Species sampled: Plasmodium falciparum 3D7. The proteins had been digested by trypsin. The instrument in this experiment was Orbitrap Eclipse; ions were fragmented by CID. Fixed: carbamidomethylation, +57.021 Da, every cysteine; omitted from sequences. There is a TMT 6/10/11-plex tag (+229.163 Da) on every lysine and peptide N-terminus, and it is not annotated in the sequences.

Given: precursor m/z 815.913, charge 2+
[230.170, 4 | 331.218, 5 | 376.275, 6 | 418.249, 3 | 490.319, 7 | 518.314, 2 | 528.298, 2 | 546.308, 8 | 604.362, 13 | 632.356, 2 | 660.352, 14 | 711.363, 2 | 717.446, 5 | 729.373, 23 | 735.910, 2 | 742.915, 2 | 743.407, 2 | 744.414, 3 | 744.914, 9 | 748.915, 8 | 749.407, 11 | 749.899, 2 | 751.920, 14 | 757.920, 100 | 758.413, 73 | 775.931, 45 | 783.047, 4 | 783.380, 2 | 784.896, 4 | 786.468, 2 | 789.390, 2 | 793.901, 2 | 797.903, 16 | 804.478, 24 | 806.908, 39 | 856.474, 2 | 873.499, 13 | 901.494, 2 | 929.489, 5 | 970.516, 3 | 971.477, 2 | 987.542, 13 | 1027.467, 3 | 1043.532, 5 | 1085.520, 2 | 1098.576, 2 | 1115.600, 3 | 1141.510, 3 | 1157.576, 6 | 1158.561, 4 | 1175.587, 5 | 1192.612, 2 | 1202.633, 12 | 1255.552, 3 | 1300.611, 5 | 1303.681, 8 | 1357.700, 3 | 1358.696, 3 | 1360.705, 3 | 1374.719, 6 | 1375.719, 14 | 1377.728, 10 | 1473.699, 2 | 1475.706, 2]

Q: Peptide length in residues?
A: It contains 10 residues.

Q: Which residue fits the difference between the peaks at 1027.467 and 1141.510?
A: The two peaks differ by 114.043; this matches asparagine (N), residue mass 114.043.

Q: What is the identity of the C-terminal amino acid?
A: Lysine, written K.

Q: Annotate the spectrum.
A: y1 +K (376.275), y2 +N (490.319), y3 +N (604.362), y4 +I (717.446), y5 +S (804.478), y6 +S[Phospho] (971.477), y7 +N (1085.520), y9 +SQ (1300.611), b1 +T (331.218), b2 +S (418.249), b3 +Q (546.308), b4 +N (660.352), b7 +S[Phospho]SI (1027.467), b8 +N (1141.510), b9 +N (1255.552), y5-H2O (786.468), y6-H3PO4 (873.499), y7-H3PO4 (987.542), y8-H3PO4 (1115.600), y9-H3PO4 (1202.633), b3-H2O (528.298), b5-H3PO4 (729.373), b7-H3PO4 (929.489), b8-H3PO4 (1043.532), b9-H3PO4 (1157.576), a3 (518.314), a4 (632.356), prec-H2O^2 (806.908), cleaved tag (230.170)

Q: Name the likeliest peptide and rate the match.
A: TSQNS[Phospho]SINNK
Certainty: 95%
Other contenders: nothing close

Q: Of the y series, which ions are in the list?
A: y1, y2, y3, y4, y5, y6, y7 and y9.

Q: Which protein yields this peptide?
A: peptidylprolyl isomerase (PF3D7_0812500, Q8IAW1), residues 567 to 576.

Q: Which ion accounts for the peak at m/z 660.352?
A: The ion b4 gives the peak at m/z 660.352; it corresponds to the first 4 residues (TSQN), charge 1+.

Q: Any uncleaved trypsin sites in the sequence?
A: No.